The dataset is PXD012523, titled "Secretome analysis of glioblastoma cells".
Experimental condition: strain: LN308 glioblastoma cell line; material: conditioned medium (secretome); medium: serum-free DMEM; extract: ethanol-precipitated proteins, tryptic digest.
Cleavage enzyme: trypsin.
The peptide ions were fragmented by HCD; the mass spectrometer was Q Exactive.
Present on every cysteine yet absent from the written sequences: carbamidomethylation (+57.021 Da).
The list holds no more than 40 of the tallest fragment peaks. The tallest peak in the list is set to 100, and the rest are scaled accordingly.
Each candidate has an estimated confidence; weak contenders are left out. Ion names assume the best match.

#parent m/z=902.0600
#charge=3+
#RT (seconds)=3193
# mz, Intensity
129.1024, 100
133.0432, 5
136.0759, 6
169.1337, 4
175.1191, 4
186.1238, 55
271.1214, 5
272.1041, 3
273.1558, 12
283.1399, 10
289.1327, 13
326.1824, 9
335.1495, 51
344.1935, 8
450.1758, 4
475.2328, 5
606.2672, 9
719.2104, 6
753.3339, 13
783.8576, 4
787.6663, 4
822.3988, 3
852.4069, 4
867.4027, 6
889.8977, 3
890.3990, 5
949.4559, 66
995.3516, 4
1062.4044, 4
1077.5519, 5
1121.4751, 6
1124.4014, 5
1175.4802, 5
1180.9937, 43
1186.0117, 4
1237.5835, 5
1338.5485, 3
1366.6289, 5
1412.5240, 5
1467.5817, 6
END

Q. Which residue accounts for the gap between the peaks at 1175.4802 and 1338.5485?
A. Gap: 163.0683 | Match: tyrosine (Y) | Residue mass: 163.0633

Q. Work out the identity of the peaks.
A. immonium C(cam) (133.0432) | immonium Y (136.0759) | y1 (175.1191) | int(GK) (186.1238) | int(SGK) (273.1558) | int(CK) (289.1327) | b4-H2O (326.1824) | y2 (335.1495) | b4 (344.1935) | y3 (450.1758) | y8²⁺ (475.2328) | y5 (606.2672) | int(PGECCD) (719.2104) | y6 (753.3339) | y7 (852.4069) | y8 (949.4559) | b10 (1062.4044) | y9 (1077.5519) | b11 (1175.4802) | y19²⁺ (1180.9937) | y10 (1237.5835) | b12 (1338.5485) | y11 (1366.6289) | b13 (1467.5817)

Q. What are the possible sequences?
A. ASGKPGECCDLYECKPVFGVDCR (confidence 99%)